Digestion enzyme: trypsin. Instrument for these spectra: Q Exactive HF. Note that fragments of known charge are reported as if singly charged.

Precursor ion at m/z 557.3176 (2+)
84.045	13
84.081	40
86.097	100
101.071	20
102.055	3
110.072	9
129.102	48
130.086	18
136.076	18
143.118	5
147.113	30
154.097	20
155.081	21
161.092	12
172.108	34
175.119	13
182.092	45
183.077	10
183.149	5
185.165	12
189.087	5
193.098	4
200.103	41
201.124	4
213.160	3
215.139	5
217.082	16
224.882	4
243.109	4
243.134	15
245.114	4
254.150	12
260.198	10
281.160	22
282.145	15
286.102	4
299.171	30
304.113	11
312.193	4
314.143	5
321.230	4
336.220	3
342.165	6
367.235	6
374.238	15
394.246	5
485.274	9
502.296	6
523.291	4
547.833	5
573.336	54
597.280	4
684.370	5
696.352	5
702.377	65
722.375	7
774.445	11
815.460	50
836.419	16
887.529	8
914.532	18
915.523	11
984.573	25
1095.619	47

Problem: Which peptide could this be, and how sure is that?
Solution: QAVIEAQNIK (prob. 99%)

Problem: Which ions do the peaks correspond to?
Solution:
86.10: immonium L/I
702.38: y6
573.34: y5
815.46: y7
129.10: y1-H2O
182.09: b2-H2O
200.10: b2
84.08: immonium K-NH3
172.11: a2
147.11: y1
299.17: b3
281.16: b3-H2O
101.07: a1
914.53: y8
130.09: y1-NH3
836.42: b8-H2O
374.24: y3
243.13: internal IE
282.15: b3-NH3
84.05: immonium E-H2O
185.17: internal VI-CO
260.20: y2
183.08: b2-NH3
485.27: y4-NH3
722.38: b7-H2O
502.30: y4
215.14: internal IE-CO
684.37: y6-H2O
314.14: internal AQN
394.25: b4-H2O
523.29: b5-H2O
243.11: internal QN
213.16: internal VI
102.06: immonium E

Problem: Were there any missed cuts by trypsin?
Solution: None.

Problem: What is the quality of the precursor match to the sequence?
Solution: The theoretical m/z is 557.3168, which gives an error of +1.5 ppm.

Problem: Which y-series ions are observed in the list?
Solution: y1, y2, y3, y4, y5, y6, y7 and y8.